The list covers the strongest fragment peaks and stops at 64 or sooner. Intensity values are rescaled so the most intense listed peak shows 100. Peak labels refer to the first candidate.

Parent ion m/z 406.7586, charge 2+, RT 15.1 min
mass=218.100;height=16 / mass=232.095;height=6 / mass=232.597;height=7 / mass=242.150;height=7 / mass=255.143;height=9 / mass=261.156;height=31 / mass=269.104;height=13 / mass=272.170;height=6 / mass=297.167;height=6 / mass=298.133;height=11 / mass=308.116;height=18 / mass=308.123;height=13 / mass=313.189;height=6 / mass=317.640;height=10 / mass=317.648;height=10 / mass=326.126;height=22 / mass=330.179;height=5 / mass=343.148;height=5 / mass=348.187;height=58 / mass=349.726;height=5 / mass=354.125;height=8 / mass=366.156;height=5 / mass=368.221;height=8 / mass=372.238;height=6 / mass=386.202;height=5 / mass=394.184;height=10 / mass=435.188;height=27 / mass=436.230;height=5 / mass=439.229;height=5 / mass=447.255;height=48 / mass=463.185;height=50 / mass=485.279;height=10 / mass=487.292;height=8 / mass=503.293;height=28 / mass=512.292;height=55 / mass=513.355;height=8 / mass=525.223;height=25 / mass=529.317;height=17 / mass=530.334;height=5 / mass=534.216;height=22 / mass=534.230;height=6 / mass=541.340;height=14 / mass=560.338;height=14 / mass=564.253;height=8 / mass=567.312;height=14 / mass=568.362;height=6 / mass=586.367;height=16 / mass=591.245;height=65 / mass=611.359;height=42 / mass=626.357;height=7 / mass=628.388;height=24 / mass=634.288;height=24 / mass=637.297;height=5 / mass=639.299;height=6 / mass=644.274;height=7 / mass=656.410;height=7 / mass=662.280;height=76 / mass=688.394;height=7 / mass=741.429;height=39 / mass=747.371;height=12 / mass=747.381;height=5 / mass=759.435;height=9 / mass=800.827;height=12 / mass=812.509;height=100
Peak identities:
| m/z | ion |
|---|---|
| 272.170 | y2 |
| 529.317 | y4 |
| 628.388 | y5 |
| 541.340 | b5 |
| 255.143 | y2-NH3 |
| 512.292 | y4-NH3 |
| 611.359 | y5-NH3 |
| 513.355 | a5 |
| 812.509 | prec |
Peptide matches: {"ALVTRPR": 0.90}
Modifications: none; Chemical formula: C35H65N13O9; Theoretical neutral mass: 811.5028 Da; Error: -0.2 ppm

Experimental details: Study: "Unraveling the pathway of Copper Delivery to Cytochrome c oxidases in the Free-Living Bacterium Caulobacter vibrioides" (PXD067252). Sample from Caulobacter vibrioides NA1000. Sample details: strain: NA1000; material: whole cells. The digestion used trypsin. Spectrometer: timsTOF Pro.